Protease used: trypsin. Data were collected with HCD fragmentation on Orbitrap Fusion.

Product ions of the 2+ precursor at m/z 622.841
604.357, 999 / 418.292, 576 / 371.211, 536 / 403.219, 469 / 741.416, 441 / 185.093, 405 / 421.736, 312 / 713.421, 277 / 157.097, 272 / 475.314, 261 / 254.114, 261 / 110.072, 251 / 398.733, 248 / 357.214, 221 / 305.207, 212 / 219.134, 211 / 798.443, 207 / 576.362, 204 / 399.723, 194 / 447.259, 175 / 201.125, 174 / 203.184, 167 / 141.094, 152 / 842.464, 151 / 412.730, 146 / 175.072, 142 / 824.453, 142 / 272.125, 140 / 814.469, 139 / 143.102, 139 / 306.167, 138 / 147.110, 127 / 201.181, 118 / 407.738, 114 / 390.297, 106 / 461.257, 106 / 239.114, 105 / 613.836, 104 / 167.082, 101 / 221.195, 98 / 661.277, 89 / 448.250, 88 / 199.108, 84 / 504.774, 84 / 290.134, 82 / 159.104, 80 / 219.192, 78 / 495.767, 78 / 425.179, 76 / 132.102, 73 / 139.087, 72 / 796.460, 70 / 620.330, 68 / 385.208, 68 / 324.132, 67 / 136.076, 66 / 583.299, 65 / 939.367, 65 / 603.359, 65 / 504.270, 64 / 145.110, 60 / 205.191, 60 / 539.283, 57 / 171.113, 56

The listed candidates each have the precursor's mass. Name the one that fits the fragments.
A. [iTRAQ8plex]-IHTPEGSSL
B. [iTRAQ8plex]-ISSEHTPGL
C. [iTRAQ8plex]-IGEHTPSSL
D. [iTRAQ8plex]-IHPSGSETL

Choice C, [iTRAQ8plex]-IGEHTPSSL. Matched ions (b and y): 4 for A, 2 for B, 12 for C and 4 for D.

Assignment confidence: 99%
Peak assignments: [(110.07, "imm. H"), (132.10, "y1"), (157.10, "internal PS-CO"), (167.08, "internal PS-H2O"), (171.11, "internal TP-CO"), (175.07, "internal SS"), (185.09, "internal PS"), (199.11, "internal TP"), (201.13, "y2-H2O"), (219.13, "y2"), (239.11, "internal HT"), (254.11, "internal PSS-H2O"), (272.13, "internal PSS"), (306.17, "y3"), (371.21, "b4++"), (385.21, "y4-H2O"), (390.30, "a1"), (403.22, "y4"), (412.73, "b5-H2O++"), (418.29, "b1"), (421.74, "b5++"), (425.18, "internal GEHT"), (461.26, "b6-H2O++"), (475.31, "b2"), (504.27, "y5"), (504.77, "b7-H2O++"), (576.36, "a3"), (604.36, "b3"), (613.84, "p-H2O++"), (713.42, "a4"), (741.42, "b4"), (814.47, "a5"), (824.45, "b5-H2O"), (842.46, "b5")]